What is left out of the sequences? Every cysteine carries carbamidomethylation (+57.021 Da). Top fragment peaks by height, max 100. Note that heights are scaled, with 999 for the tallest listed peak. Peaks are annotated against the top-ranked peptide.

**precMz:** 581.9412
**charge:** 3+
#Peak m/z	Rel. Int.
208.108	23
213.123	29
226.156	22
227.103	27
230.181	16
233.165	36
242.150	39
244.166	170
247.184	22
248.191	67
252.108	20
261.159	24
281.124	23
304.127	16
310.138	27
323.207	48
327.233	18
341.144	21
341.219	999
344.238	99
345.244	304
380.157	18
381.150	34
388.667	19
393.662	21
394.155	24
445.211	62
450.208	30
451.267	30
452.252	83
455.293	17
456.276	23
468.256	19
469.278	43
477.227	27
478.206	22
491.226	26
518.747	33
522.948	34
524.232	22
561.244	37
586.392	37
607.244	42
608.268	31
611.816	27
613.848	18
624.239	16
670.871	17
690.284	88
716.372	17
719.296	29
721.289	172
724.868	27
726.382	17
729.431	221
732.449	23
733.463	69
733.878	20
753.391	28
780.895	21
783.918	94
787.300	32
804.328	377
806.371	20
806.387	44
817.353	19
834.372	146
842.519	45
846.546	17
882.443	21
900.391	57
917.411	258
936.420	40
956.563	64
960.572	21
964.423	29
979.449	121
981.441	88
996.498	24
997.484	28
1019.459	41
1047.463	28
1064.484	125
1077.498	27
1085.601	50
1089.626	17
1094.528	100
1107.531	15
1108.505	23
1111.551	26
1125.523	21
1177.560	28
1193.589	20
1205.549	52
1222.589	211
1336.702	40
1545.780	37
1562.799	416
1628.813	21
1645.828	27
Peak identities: {"y2-H2O": 226.156, "internal-PE": 227.103, "internal-LF-CO": 233.165, "internal-LQ": 242.150, "y2": 244.166, "internal-NH": 252.108, "internal-LF": 261.159, "b5-H3PO4²⁺": 281.124, "b3-H3PO4": 310.138, "y3-H2O": 323.207, "internal-PEN": 341.144, "y3": 341.219, "internal-ENH": 381.150, "y4-H2O": 451.267, "y4-NH3": 452.252, "y4": 469.278, "internal-PENH": 478.206, "b5-H3PO4": 561.244, "internal-PENHE": 607.244, "b6-H3PO4": 690.284, "internal-PENHEN": 721.289, "y12-NH3²⁺": 724.868, "y6": 729.431, "b7-H3PO4": 804.328, "y7": 842.519, "b8-H3PO4": 917.411, "y8": 956.563, "b9-H3PO4": 1064.484, "y9": 1085.601, "b10-H3PO4": 1177.560, "y11": 1336.702, "y13-NH3": 1545.780, "y13": 1562.799}
Shortlist: {"T(+79.97)PENHENLFLQPPK": "secure"}
Molecular formula: C75H115N20O26P; Calculated mass: 1742.8029 Da; Precursor error: -0.6 ppm; Matched intensity: 57%; Bond coverage: 9 of 13; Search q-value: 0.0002; Organism: Homo sapiens; Neutral mass: 1742.802 Da; Residues whose order the peaks leave open: P2-E3, N4-H5, F9-L10, P13-K14

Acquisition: The sample material stems from Homo sapiens. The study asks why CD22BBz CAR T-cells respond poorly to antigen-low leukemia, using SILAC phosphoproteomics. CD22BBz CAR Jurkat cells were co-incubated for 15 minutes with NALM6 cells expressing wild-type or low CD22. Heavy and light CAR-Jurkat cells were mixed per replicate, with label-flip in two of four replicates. Proteolytic enzyme: trypsin. Instrument for these spectra: Q Exactive HF-X. Where isotope peaks gave a fragment's charge, it was converted to its singly charged m/z.